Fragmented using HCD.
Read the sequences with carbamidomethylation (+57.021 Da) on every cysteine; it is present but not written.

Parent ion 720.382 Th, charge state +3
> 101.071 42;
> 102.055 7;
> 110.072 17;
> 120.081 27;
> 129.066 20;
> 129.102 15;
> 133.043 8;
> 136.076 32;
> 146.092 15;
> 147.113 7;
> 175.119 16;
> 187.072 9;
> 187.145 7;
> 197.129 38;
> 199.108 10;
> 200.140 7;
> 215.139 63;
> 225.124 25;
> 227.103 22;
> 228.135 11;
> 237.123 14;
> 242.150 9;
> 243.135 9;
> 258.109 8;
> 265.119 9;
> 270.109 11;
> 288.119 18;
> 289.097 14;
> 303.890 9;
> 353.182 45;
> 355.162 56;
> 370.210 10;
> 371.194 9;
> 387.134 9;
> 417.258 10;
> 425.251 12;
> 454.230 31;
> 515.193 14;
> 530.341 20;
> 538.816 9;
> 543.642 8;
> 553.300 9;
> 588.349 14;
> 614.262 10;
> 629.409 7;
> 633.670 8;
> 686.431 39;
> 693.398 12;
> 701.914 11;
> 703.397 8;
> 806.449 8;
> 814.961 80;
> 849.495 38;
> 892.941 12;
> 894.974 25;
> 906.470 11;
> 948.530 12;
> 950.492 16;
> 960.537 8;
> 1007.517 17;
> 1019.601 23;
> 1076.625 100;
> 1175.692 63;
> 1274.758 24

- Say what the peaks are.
  y1	147.113
y3	417.258
y4	530.341
y5	629.409
y6	686.431
y7	849.495
y7^2	425.251
y9	1019.601
y10	1076.625
y10^2	538.816
y11	1175.692
y11^2	588.349
y12	1274.758
y13^2	701.914
y15^2	814.961
y16^2	894.974
b2	243.135
b3	371.194
y1-H2O	129.102
y13-NH3^2	693.398
y15-NH3^2	806.449
y17-NH3^2	950.492
b2-H2O	225.124
b3-H2O	353.182
a1	102.055
a2	215.139
internal PE-CO	199.108
internal QV-CO	200.140
internal PE	227.103
internal QV	228.135
internal IQ	242.150
internal EQ	258.109
internal QC	289.097
internal PEQ	355.162
internal CPE	387.134
internal PEQV	454.230
internal QCPE	515.193
internal PEQVV	553.300
imm Q	101.071
imm C(cam)	133.043
imm Y	136.076

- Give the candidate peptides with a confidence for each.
  EIQCPEQVVGGIYGVLNRK
P(correct): 99%

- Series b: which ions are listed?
  b2 and b3.

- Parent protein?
  Elongation factor 2 (EEF2, P13639), residues 748 to 766.

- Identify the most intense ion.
  Assignment for m/z 1076.625: y10, i.e. the last 10 residues (GGIYGVLNRK), charge 1+.

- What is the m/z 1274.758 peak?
  Ion y12 is the peak at m/z 1274.758: the last 12 residues (VVGGIYGVLNRK), charge 1+.